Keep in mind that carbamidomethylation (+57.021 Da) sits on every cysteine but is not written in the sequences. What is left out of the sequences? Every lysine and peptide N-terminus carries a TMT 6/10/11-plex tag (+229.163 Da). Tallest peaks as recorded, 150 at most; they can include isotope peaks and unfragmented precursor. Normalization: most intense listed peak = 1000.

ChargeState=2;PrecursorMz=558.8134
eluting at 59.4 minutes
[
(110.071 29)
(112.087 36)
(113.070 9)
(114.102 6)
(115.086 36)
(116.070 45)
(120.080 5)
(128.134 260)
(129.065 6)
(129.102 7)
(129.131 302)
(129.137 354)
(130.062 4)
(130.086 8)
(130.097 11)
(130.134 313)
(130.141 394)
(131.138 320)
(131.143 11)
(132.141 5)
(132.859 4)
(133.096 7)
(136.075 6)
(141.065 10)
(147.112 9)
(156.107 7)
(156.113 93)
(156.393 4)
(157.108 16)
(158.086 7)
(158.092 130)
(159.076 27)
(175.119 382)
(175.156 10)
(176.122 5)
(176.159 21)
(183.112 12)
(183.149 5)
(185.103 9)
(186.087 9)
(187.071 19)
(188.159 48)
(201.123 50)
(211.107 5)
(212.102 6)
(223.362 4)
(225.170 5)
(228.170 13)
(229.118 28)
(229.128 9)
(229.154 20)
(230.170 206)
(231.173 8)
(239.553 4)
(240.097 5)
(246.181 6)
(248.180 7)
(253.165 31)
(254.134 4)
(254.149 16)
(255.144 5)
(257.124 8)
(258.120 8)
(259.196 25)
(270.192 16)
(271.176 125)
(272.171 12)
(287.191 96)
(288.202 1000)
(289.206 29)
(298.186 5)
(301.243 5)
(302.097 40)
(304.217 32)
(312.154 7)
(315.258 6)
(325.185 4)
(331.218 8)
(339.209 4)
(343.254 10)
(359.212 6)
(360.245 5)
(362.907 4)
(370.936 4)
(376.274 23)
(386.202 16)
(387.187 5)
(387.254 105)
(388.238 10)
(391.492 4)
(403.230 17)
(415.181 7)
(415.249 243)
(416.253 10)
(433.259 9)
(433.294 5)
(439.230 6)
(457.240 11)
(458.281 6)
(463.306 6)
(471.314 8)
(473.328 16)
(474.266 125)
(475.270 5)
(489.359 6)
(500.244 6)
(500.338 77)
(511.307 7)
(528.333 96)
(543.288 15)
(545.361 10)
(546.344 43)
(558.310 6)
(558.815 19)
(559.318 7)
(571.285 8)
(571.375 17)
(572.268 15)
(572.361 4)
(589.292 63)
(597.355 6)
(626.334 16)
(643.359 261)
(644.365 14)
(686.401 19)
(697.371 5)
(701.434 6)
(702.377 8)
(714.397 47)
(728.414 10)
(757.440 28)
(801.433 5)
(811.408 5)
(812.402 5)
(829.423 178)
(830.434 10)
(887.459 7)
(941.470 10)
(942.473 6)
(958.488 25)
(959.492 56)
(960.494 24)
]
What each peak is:
175.119  y1 +R
288.202  y2 +L
403.230  y3 +D
474.266  y4 +A
589.292  y5 +N(+0.98)
702.377  y6 +L
415.249  b2 +AN
528.333  b3 +L
643.359  b4 +N(+0.98)
714.397  b5 +A
829.423  b6 +D
157.108  y1-H2O
158.092  y1-NH3
270.192  y2-H2O
271.176  y2-NH3
386.202  y3-NH3
457.240  y4-NH3
571.285  y5-H2O
572.268  y5-NH3
511.307  b3-NH3
626.334  b4-NH3
697.371  b5-NH3
811.408  b6-H2O
812.402  b6-NH3
387.254  a2
500.338  a3
686.401  a5
801.433  a6
558.815  parent++
159.076  int(N(+0.98)A-CO)
187.071  int(N(+0.98)A)
201.123  int(LN(+0.98)-CO)
229.118  int(LN(+0.98))
302.097  int(N(+0.98)AD)
415.181  int(LN(+0.98)AD)
112.087  imm(R-NH3)
230.170  intact tag
128.134  reporter ion
129.131  reporter ion
129.137  reporter ion
130.134  reporter ion
130.141  reporter ion
131.138  reporter ion
131.143  reporter ion
132.141  reporter ion M+1
176.122  y1 M+1
231.173  intact tag M+1
289.206  y2 M+1
416.253  b2 M+1
475.270  y4 M+1
559.318  parent++ M+1
644.365  b4 M+1
Proposed peptides:
1) ANLN(+0.98)ADLR (65%)
2) ANLN(+0.98)ALDR (5%)
3) another sequence or form (30%)
The peaks leave doubt about the order of one residue pair.

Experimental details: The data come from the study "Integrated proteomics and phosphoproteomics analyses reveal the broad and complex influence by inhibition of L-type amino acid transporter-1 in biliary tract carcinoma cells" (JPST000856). Taxonomy: Homo sapiens. Enzyme: trypsin. What were the spectra measured on? Q Exactive.